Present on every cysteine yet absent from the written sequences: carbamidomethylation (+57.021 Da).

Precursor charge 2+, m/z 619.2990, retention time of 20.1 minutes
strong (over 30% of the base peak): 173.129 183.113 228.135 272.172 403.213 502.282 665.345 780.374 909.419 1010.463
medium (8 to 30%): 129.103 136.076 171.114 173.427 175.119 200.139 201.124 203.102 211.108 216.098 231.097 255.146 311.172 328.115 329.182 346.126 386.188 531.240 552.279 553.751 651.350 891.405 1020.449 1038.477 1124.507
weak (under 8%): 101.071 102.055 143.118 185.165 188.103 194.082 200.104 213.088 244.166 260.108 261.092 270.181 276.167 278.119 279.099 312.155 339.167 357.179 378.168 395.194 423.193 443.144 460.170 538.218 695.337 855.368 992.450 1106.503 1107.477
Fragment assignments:
mz,ion
102.055,E immonium
136.076,Y immonium
175.119,y1
188.103,NT-CO internal
200.139,a2
203.102,TE-CO internal
211.108,b2-NH3
213.088,TE-H2O internal
216.098,NT internal
228.135,b2
231.097,TE internal
255.146,y2-NH3
272.172,y2
279.099,DY internal
311.172,b3-H2O
312.155,b3-NH3
328.115,TED-H2O internal
329.182,b3
346.126,TED internal
378.168,DYV internal
386.188,y3-NH3
403.213,y3
460.170,NTED internal
502.282,y4
553.751,y9-H2O^2+
665.345,y5
780.374,y6
891.405,y7-H2O
909.419,y7
992.450,y8-H2O
1010.463,y8
1106.503,y9-H2O
1107.477,y9-NH3
1124.507,y9
Sequence: LNTEDYVMPR, probability 99%
Mods: none; Molecular formula: C53H84N14O18S; Theoretical neutral mass: 1236.5809 Da; Intensity explained: 72%; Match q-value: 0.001; Observed mass: 1236.583 Da; Residues whose order the peaks leave open: none

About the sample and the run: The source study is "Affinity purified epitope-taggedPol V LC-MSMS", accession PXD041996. The sample under study is from Arabidopsis thaliana. Sample conditions: strain: T87 cell line; material: cultured cells; genotype: stably expressing 3xFLAG-10xHis-NRPE1 and GFP; extract: anti-FLAG affinity purified Pol V complex; medium: JPL3 medium. The enzyme used for digestion was trypsin. Precursors were fragmented using HCD; instrument: Q Exactive.